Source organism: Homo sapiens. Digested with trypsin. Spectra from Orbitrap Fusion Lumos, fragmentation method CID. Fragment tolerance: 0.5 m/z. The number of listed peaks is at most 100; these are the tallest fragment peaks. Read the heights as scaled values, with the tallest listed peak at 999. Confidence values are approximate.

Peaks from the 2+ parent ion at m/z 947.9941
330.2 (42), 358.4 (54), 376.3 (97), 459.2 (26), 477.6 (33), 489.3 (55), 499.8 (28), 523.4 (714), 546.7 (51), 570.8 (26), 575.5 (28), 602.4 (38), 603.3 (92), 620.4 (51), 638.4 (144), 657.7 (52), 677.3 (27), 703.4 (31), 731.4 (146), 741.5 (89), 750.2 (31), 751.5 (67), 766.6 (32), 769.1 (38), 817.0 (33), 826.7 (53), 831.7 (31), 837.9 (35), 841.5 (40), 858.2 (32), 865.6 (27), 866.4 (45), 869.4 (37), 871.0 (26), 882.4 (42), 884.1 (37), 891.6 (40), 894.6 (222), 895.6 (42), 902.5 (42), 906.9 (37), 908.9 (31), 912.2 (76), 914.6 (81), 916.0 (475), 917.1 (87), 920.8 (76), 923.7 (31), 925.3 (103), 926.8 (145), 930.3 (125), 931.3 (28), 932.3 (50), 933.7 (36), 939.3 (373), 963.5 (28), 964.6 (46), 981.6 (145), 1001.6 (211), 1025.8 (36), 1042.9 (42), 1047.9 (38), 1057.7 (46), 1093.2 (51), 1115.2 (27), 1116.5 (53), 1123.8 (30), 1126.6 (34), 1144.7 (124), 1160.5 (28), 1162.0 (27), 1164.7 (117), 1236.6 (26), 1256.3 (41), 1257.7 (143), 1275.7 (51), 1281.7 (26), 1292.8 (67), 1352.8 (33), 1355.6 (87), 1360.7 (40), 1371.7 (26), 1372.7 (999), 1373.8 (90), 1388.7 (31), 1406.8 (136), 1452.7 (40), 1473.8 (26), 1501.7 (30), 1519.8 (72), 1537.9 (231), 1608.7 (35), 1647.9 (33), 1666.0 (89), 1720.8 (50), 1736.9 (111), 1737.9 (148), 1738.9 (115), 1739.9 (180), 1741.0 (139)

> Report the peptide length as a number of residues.
It has 11 residues.

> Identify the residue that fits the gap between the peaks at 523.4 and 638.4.
Peak-to-peak difference 115.0; matches aspartate (D), residue mass 115.0.

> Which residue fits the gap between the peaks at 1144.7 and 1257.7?
Observed 113.0, residue mass 113.1, matched to leucine or isoleucine (L/I).

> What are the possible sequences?
[TMT6plex]-QMNQYSYIDFK[TMT6plex] (confident, 99%)

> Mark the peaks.
a1	330.2
y1	376.3
b2	489.3
y2	523.4
a3	575.5
b3	603.3
y3-H2O	620.4
y3	638.4
a4	703.4
b4	731.4
y4	751.5
b5	894.6
b5 isotope	895.6
y5	914.6
p-H2O++	939.3
b6-H2O	963.5
b6-NH3	964.6
b6	981.6
y6	1001.6
b7-H2O	1126.6
b7	1144.7
y7	1164.7
b8	1257.7
y8-NH3	1275.7
y8	1292.8
b9-NH3	1355.6
b9	1372.7
b9 isotope	1373.8
y9-H2O	1388.7
y9	1406.8
b10-H2O	1501.7
y10	1537.9

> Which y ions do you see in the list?
y1, y2, y3, y4, y5, y6, y7, y8, y9 and y10.

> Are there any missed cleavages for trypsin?
None were missed.

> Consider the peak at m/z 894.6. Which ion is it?
The identity of the m/z 894.6 peak is b5: the first 5 residues (QMNQY), charge 1+.